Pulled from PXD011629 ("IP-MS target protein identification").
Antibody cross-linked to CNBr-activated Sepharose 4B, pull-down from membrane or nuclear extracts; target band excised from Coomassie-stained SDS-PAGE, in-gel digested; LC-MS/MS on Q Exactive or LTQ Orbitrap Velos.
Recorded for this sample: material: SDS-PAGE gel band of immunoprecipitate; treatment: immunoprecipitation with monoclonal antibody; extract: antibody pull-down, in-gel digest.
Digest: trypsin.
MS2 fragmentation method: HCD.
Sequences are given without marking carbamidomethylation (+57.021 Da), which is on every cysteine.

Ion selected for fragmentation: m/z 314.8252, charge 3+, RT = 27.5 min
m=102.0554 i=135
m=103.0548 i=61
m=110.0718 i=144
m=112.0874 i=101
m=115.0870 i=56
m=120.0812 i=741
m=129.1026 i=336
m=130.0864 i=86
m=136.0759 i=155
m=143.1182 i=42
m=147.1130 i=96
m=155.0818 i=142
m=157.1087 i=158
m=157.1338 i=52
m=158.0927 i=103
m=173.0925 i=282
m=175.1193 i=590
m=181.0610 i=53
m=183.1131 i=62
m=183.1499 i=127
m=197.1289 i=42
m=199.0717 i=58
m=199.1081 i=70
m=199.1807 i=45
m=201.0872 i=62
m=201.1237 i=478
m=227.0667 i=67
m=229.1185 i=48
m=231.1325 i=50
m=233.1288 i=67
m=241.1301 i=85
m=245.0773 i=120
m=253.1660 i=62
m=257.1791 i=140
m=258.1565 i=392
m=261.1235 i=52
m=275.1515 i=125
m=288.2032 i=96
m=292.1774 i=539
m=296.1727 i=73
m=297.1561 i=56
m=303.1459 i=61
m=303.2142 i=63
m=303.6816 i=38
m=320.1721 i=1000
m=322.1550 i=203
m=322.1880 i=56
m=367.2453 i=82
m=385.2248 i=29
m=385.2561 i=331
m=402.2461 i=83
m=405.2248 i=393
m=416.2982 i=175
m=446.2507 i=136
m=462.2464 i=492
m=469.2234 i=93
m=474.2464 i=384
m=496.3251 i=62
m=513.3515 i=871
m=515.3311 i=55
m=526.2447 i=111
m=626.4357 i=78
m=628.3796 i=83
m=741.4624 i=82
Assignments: 175.1193 is y1 | 322.1550 is y2 | 469.2234 is y3 | 526.2447 is y4 | 320.1721 is b2 | 474.2464 is b4 | 157.1087 is y1-H2O | 158.0927 is y1-NH3 | 258.1565 is y2-CH4SO | 405.2248 is y3-CH4SO | 462.2464 is y4-CH4SO | 303.1459 is b2-NH3 | 292.1774 is a2 | 446.2507 is a4 | 112.0874 is imm R-NH3 | 120.0812 is imm F | 136.0759 is imm Y
Putative peptide: RYPGFM[+15.9949]R
Confidence in the match: 99%
Other candidates: nothing close
Error: -0.4 ppm
Share of listed intensity explained: 50%
Bonds covered: 5 of 6
Observed mass: 941.454 Da
Residues whose order the peaks leave open: R1-Y2
Probable second peptide in the scan: AEDLPLRK, charge 3, m/z 314.52; its peaks: 147.1130 is y1 | 201.0872 is b2 | 303.2142 is y2 | 416.2982 is y3 | 513.3515 is y4 | 626.4357 is y5 | 741.4624 is y6